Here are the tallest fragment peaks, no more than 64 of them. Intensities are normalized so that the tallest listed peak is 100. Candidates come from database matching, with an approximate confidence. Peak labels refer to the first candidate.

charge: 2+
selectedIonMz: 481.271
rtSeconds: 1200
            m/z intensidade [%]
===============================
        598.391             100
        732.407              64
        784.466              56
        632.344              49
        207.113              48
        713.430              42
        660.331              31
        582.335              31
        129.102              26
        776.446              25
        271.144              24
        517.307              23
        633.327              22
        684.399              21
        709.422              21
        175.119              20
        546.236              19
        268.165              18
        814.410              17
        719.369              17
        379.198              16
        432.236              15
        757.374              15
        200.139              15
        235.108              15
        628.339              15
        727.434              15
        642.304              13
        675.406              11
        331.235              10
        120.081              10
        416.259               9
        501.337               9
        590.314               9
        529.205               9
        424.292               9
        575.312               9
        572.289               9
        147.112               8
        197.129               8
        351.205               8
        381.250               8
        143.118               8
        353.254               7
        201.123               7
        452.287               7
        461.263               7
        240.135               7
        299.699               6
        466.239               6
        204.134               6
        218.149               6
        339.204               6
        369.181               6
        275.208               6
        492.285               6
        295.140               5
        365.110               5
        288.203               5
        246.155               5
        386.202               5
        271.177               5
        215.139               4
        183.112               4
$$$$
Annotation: 129.102 -> y1-H2O; 147.112 -> y1; 200.139 -> y2-H2O; 201.123 -> y2-NH3; 207.113 -> a2; 218.149 -> y2; 235.108 -> b2; 268.165 -> PGL internal; 299.699 -> y6²⁺; 331.235 -> y3; 381.250 -> PGLL internal; 452.287 -> PGLLA internal; 501.337 -> y5; 598.391 -> y6; 709.422 -> y7-H2O; 727.434 -> y7
Peptide call: AYEPGLLAK (99%)
Modifications: none
Share of listed intensity explained: 31%
Backbone bonds with an ion: 6 of 8
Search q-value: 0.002
Protein: Mg-protoporphyrin IX chelatase (CHLRE_12g510800v5, A8IKQ6)
Residues: 164-172
Observed mass: 960.527 Da
Stretches of unproven order: A1-Y2, G5-L6

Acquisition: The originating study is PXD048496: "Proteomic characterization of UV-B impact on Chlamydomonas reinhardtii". organism=Chlamydomonas reinhardtii. Cells disrupted with glass beads; membrane-enriched pellet solubilized in SDS/Laemmli, stacked in NuPAGE gel, in-gel trypsin digestion; nanoLC-MS/MS on a C18 column with 120-min gradient, Q Exactive HF, label-free. Sample details: material: cells, membrane-enriched pellet; treatment: control (UV-B blocked); time: 16 h; medium: High Salt Medium. Proteins were subjected to digestion with trypsin. Spectrometer: Q Exactive HF.